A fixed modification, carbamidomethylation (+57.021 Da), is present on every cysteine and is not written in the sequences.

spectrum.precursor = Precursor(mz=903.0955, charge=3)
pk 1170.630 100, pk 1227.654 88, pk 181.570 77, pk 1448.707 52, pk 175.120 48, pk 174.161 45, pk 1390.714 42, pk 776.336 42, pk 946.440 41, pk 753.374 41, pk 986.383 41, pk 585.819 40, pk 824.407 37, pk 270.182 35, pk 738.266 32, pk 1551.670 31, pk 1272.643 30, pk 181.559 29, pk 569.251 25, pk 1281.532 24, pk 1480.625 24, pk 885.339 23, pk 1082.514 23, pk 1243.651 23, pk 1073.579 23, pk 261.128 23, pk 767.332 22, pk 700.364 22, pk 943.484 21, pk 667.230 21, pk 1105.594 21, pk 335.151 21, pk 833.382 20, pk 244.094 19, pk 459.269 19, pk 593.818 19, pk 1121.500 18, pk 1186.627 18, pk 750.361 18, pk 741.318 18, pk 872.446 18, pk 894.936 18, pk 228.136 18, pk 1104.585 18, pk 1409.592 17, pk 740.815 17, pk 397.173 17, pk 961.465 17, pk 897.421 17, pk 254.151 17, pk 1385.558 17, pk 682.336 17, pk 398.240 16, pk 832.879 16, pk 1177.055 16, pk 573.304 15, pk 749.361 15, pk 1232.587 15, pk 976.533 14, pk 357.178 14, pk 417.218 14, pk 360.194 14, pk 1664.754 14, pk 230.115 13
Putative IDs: {"QDLGMTK[Acetyl]GK[Acetyl]IAAQCCHAALSCFR": 0.85}
PTMs: acetylation on K7 and acetylation on K9 | Formula: C112H183N35O35S4 | Calculated monoisotopic mass: 2706.2499 Da | Error: +5.5 ppm | Intensity explained: 40% | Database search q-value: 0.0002 | From protein: Peptidyl-tRNA hydrolase 2 (PTH2, P34222) | Position in protein: 96-118 | Taxon: Saccharomyces cerevisiae | Neutral mass: 2706.265 Da | Residues whose order the peaks leave open: Q1-D2, G4-K7, G8-K9, S20-F22
Peaks accounted for: 175.120: y1, 244.094: b2, 357.178: b3, 397.173: b4-NH3, 398.240: internal K[Acetyl]GK[Acetyl], 569.251: y4, 682.336: y5, 740.815: y12++, 741.318: y12++ iso1, 753.374: y6, 767.332: y13-H2O++, 776.336: y13++, 824.407: y7, 832.879: y14++, 833.382: y14++ iso1, 897.421: prec-NH3+++, 946.440: y16++, 961.465: y8, 1121.500: y9, 1227.654: b11, 1232.587: y21++, 1281.532: y10, 1409.592: y11, 1480.625: y12, 1551.670: y13, 1664.754: y14

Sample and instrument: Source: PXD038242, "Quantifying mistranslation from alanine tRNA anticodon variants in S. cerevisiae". Organism of origin: Saccharomyces cerevisiae. Sample details: material: cells; medium: medium lacking leucine and uracil. The digestion used trypsin. Peptides were fragmented with HCD and the spectra were recorded on Orbitrap Eclipse.